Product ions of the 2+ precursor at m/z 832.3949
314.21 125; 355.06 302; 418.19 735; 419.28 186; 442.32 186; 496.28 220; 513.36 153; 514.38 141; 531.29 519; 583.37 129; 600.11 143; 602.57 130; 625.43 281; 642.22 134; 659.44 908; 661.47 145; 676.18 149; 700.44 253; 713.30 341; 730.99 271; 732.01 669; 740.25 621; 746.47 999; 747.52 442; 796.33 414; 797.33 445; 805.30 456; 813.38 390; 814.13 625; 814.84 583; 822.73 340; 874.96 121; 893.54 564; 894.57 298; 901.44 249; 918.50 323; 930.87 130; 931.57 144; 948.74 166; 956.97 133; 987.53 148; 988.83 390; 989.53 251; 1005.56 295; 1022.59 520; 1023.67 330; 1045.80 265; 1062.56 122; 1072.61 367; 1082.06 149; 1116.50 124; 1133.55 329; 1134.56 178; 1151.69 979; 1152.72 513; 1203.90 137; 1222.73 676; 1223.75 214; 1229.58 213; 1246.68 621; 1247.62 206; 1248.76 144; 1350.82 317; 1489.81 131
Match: NAQQAEEFSGALGWR (0.99)
Formula: C72H106N22O24 | Monoisotopic mass: 1662.7750 Da | Error: +0.1 ppm | Bond coverage: 12 of 14 | Measured neutral mass: 1662.775 Da | Order not fixed by the main ion series: N1-A2, G13-W14
Labelled peaks:
314.21 → b3
418.19 → y3
419.28 → y3 isotope
442.32 → b4
496.28 → b5-NH3
513.36 → b5
531.29 → y4
625.43 → b6-NH3
642.22 → b6
659.44 → y6
676.18 → y12++
730.99 → y13-H2O++
740.25 → y13++
746.47 → y7
747.52 → y7 isotope
893.54 → y8
894.57 → y8 isotope
901.44 → b8-NH3
918.50 → b8
987.53 → b9-H2O
1005.56 → b9 or y9-NH3
1022.59 → y9
1023.67 → y9 isotope
1062.56 → b10
1116.50 → b11-NH3
1133.55 → b11
1151.69 → y10
1152.72 → y10 isotope
1222.73 → y11
1223.75 → y11 isotope
1229.58 → b12-NH3
1246.68 → b12
1247.62 → b12 isotope
1350.82 → y12
1489.81 → b14

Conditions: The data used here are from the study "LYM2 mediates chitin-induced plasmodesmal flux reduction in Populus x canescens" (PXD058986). Material from Populus tremula x Populus alba was analysed. Conditions of this sample: strain: INRA 717-1B4; material: leaf; extract: chitin bead affinity pull-down, SDS-PAGE gel slice in-gel tryptic digest. The digestion used trypsin. The instrument was LTQ Orbitrap Velos. Fragment m/z values are accurate only to about 0.5.